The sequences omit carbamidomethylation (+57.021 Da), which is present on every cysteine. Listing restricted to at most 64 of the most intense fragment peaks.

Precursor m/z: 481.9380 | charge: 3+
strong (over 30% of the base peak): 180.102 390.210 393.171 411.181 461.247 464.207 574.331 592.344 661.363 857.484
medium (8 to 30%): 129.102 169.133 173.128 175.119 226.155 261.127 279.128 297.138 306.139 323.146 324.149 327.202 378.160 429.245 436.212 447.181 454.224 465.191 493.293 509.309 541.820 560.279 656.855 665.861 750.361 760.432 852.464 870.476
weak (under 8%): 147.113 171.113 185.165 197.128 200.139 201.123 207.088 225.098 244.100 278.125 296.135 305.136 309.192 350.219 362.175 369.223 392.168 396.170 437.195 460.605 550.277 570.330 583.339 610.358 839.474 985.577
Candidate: LM[Oxidation]TPKPVSIATNR - almost certain, 99%
Calculated monoisotopic mass: 1442.7915 Da
Backbone bonds with an ion: 11 of 12
Protein: Nuclear pore complex protein Nup153 (NUP153, P49790)
Protein's organism: Homo sapiens
Precursor neutral mass: 1442.792 Da
Order taken from the database: T11-N12
Annotated peaks: 175.119: y1+ +R, 390.210: y3+ +TN, 461.247: y4+ +A, 574.331: y5+ +I, 661.363: y6+ +S, 760.432: y7+ +V, 857.484: y8+ +P, 429.245: y8++, 985.577: y9+ +K, 493.293: y9++, 541.820: y10++ +P, 592.344: y11++ +T, 665.861: y12++ +M[Oxidation], 261.127: b2+ +LM[Oxidation], 362.175: b3+ +T, 870.476: b8+, 839.474: y8-H2O+, 583.339: y11-H2O++, 656.855: y12-H2O++, 197.128: b2-CH4SO+, 852.464: b8-H2O+, 460.605: precursor-CH4SO+++, 173.128: internal-SI-CO, 201.123: internal-SI, 226.155: internal-PK, 309.192: internal-TPK-H2O, 327.202: internal-TPK, 509.309: internal-PKPVS

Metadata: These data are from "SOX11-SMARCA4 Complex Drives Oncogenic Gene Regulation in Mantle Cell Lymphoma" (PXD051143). Sample species: Homo sapiens. The sample: strain: JVM2; material: nuclear protein extract; genotype: BioID2 only (control); treatment: doxycycline 0.1 ug/mL and biotin 50 uM; time: 24 h; extract: streptavidin pull-down of biotinylated proteins. Digestion: trypsin. Spectra were recorded on Orbitrap Fusion Lumos using HCD fragmentation.